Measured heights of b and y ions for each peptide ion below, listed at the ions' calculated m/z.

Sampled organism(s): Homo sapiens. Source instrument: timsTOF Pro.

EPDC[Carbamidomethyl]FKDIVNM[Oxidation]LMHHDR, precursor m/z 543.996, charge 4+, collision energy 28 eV
> 404.6978 (rel. 100) (y6^2)
> 427.2048 (rel. 32) (y3)
> 535.2369 (rel. 86) (y8^2)
> 564.2637 (rel. 19) (y4)
> 584.7711 (rel. 57) (y9^2)
> 641.3132 (rel. 44) (y10^2)
> 695.3042 (rel. 57) (y5)
> 698.8267 (rel. 75) (y11^2)
> 762.8741 (rel. 68) (y12^2)
> 808.3882 (rel. 38) (y6)
> 916.4236 (rel. 45) (y14^2)
> 942.4155 (rel. 38) (b15^2)

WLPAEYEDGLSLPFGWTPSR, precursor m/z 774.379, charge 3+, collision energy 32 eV
> 460.2514 (rel. 43) (y4)
> 474.2403 (rel. 65) (y8^2)
> 597.3031 (rel. 41) (b5)
> 630.8404 (rel. 78) (y11^2)
> 646.3307 (rel. 37) (y5)
> 703.3522 (rel. 41) (y6)
> 850.4206 (rel. 31) (y7)
> 889.4091 (rel. 26) (b7)
> 947.4734 (rel. 100) (y8)
> 1011.4838 (rel. 52) (y18^2)
> 1261.5735 (rel. 25) (b11)
> 1432.7219 (rel. 42) (y13)

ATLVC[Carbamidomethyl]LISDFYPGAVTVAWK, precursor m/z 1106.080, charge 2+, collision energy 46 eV
> 385.2445 (rel. 30) (b4)
> 404.2292 (rel. 82) (y3)
> 503.2976 (rel. 100) (y4)
> 604.3453 (rel. 34) (y5)
> 658.3593 (rel. 17) (b6)
> 703.4138 (rel. 57) (y6)
> 771.4433 (rel. 40) (b7)
> 858.4753 (rel. 59) (b8)
> 928.5251 (rel. 70) (y9)
> 1091.5884 (rel. 48) (y10)
> 1283.6340 (rel. 43) (b11)
> 1440.7158 (rel. 31) (y13)
> 1508.7454 (rel. 36) (b14)
> 1666.8839 (rel. 29) (y15)

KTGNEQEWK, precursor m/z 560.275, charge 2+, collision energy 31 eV
> 333.1921 (rel. 47) (y2)
> 590.2933 (rel. 100) (y4)
> 658.3155 (rel. 56) (b6)
> 719.3359 (rel. 50) (y5)
> 787.3581 (rel. 75) (b7)
> 833.3788 (rel. 35) (y6)
> 890.4003 (rel. 42) (y7)
> 973.4374 (rel. 64) (b8)
> 991.4479 (rel. 67) (y8)

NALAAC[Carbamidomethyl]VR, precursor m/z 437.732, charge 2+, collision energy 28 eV
> 434.2180 (rel. 74) (y3)
> 505.2551 (rel. 73) (y4)
> 576.2922 (rel. 94) (y5)
> 689.3763 (rel. 100) (y6)
> 760.4134 (rel. 61) (y7)

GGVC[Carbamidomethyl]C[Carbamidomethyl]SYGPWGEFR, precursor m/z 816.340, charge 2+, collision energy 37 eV
> 374.1493 (rel. 100) (b4)
> 451.2299 (rel. 46) (y3)
> 508.2514 (rel. 53) (y4)
> 534.1799 (rel. 56) (b5)
> 621.2119 (rel. 36) (b6)
> 694.3307 (rel. 24) (y5)
> 784.2753 (rel. 37) (b7)
> 791.3835 (rel. 62) (y6)
> 841.2968 (rel. 28) (b8)
> 848.4050 (rel. 42) (y7)
> 1011.4683 (rel. 33) (y8)
> 1098.5004 (rel. 51) (y9)
> 1124.4288 (rel. 28) (b10)
> 1258.5310 (rel. 21) (y10)
> 1418.5616 (rel. 28) (y11)

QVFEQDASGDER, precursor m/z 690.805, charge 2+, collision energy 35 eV
> 304.1616 (rel. 72) (y2)
> 476.2100 (rel. 100) (y4)
> 563.2420 (rel. 88) (y5)
> 634.2791 (rel. 96) (y6)
> 747.3308 (rel. 54) (b6)
> 749.3060 (rel. 83) (y7)
> 877.3646 (rel. 47) (y8)
> 1006.4072 (rel. 60) (y9)
> 1153.4756 (rel. 51) (y10)

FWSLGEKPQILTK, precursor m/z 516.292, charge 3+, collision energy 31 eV
> 248.1605 (rel. 66) (y2)
> 334.1550 (rel. 30) (b2)
> 361.2445 (rel. 53) (y3)
> 414.2711 (rel. 69) (y7^2)
> 478.7924 (rel. 63) (y8^2)
> 507.3031 (rel. 82) (y9^2)
> 563.8452 (rel. 63) (y10^2)
> 602.3872 (rel. 22) (y5)
> 607.3611 (rel. 100) (y11^2)
> 699.4399 (rel. 77) (y6)
> 700.4008 (rel. 25) (y12^2)
> 827.5349 (rel. 63) (y7)
> 956.5775 (rel. 29) (y8)
> 1013.5990 (rel. 39) (y9)
> 1213.7151 (rel. 19) (y11)

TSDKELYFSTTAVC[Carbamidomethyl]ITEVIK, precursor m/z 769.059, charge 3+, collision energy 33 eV
> 419.2031 (rel. 89) (b7^2)
> 488.3079 (rel. 38) (y4)
> 492.7373 (rel. 76) (b8^2)
> 589.3555 (rel. 49) (y5)
> 672.8195 (rel. 71) (b12^2)
> 674.3356 (rel. 65) (b6)
> 702.4396 (rel. 67) (y6)
> 722.3538 (rel. 33) (b13^2)
> 734.8895 (rel. 65) (y13^2)
> 837.3989 (rel. 65) (b7)
> 862.4703 (rel. 100) (y7)
> 909.4349 (rel. 31) (b16^2)
> 937.4844 (rel. 59) (y16^2)
> 961.5387 (rel. 82) (y8)
> 984.4673 (rel. 51) (b8)
> 1032.5758 (rel. 32) (y9)
> 1071.4993 (rel. 46) (b9)
> 1133.6235 (rel. 38) (y10)
> 1234.6711 (rel. 68) (y11)

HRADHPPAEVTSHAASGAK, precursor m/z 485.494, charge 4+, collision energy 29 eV
> 275.1714 (rel. 35) (y3)
> 294.1673 (rel. 33) (b2)
> 321.1719 (rel. 28) (y7^2)
> 362.2034 (rel. 54) (y4)
> 365.2044 (rel. 3) (b3)
> 433.2405 (rel. 29) (y5)
> 480.2314 (rel. 100) (b4)
> 504.2776 (rel. 25) (y6)
> 506.2414 (rel. 35) (b9^2)
> 555.7756 (rel. 21) (b10^2)
> 564.7858 (rel. 35) (y12^2)
> 606.2994 (rel. 41) (b11^2)
> 613.3122 (rel. 30) (y13^2)
> 617.2903 (rel. 92) (b5)
> 641.3365 (rel. 25) (y7)
> 649.8154 (rel. 38) (b12^2)
> 714.3430 (rel. 32) (b6)
> 728.3686 (rel. 49) (y8)
> 730.3680 (rel. 76) (y15^2)
> 811.3958 (rel. 28) (b7)
> 829.4163 (rel. 86) (y9)
> 928.4847 (rel. 17) (y10)
> 1011.4755 (rel. 16) (b9)
> 1057.5272 (rel. 25) (y11)
> 1110.5439 (rel. 8) (b10)
> 1128.5643 (rel. 22) (y12)

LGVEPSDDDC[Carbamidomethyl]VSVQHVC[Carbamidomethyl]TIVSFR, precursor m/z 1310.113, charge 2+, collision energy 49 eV
> 409.2194 (rel. 84) (y3)
> 928.3894 (rel. 100) (b9)
> 1118.5775 (rel. 74) (y9)
> 1432.7366 (rel. 78) (y12)
> 1501.6475 (rel. 61) (b14)

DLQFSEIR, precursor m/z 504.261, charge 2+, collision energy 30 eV
> 288.2030 (rel. 23) (y2)
> 357.1768 (rel. 43) (b3)
> 417.2456 (rel. 100) (y3)
> 504.2776 (rel. 56) (y4)
> 651.3461 (rel. 90) (y5)
> 779.4046 (rel. 55) (y6)

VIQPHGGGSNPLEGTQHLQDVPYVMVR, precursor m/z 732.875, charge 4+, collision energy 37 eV
> 341.2183 (rel. 52) (b3)
> 405.2278 (rel. 43) (y3)
> 438.2711 (rel. 38) (b4)
> 474.2383 (rel. 14) (b10^2)
> 504.2963 (rel. 66) (y4)
> 522.7647 (rel. 77) (b11^2)
> 575.3300 (rel. 70) (b5)
> 610.3288 (rel. 65) (y10^2)
> 632.3515 (rel. 35) (b6)
> 667.3596 (rel. 63) (y5)
> 678.8583 (rel. 79) (y11^2)
> 689.3729 (rel. 47) (b7)
> 764.4124 (rel. 43) (y6)
> 821.9221 (rel. 66) (y14^2)
> 833.4265 (rel. 46) (b9)
> 863.4808 (rel. 90) (y7)
> 886.4434 (rel. 88) (y15^2)
> 911.9634 (rel. 100) (b18^2)
> 942.9855 (rel. 60) (y16^2)
> 947.4694 (rel. 46) (b10)
> 978.5077 (rel. 18) (y8)
> 991.5118 (rel. 39) (y17^2)
> 1033.5061 (rel. 54) (b20^2)
> 1106.5663 (rel. 33) (y9)
> 1131.5668 (rel. 34) (b22^2)
> 1177.5815 (rel. 82) (y22^2)
> 1219.6504 (rel. 7) (y10)
> 1356.7092 (rel. 31) (y11)
> 1358.6666 (rel. 6) (y25^2)